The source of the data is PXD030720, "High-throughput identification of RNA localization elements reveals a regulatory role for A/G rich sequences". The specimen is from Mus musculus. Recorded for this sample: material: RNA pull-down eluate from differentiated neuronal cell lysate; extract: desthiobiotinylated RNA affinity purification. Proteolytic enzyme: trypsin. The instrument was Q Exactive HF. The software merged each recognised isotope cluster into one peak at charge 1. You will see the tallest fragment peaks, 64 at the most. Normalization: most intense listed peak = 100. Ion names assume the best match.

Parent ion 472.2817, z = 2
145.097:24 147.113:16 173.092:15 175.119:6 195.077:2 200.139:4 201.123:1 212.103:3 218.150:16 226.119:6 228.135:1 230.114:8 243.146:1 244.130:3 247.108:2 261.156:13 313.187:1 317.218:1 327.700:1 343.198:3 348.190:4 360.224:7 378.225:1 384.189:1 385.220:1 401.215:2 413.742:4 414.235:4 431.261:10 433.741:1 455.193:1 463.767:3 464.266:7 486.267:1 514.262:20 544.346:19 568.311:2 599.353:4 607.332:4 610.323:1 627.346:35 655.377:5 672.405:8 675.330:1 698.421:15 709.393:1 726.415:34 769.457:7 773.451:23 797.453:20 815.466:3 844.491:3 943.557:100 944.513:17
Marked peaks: 943.557 prec+, 627.346 b7+, 726.415 b8+, 773.451 y8+, 797.453 b9+, 544.346 y5+, 147.113 y1+, 218.150 y2+, 698.421 a8+, 431.261 y4+, 230.114 internal TGA, 672.405 y7+, 769.457 a9+, 655.377 y7-NH3+, 599.353 a7+, 200.139 y2-H2O+, 414.235 y4-NH3+, 343.198 internal LTGA, 463.767 prec-NH3++, 212.103 internal TGA-H2O, 317.218 y3+, 201.123 y2-NH3+, 378.225 y8-H2O++, 610.323 b7-NH3+, 709.393 b8-NH3+
Suggested sequence: GLTGALNVAK, probability 50%; alternatively GLTGAINVAK, probability 50%
Measured neutral mass: 942.549 Da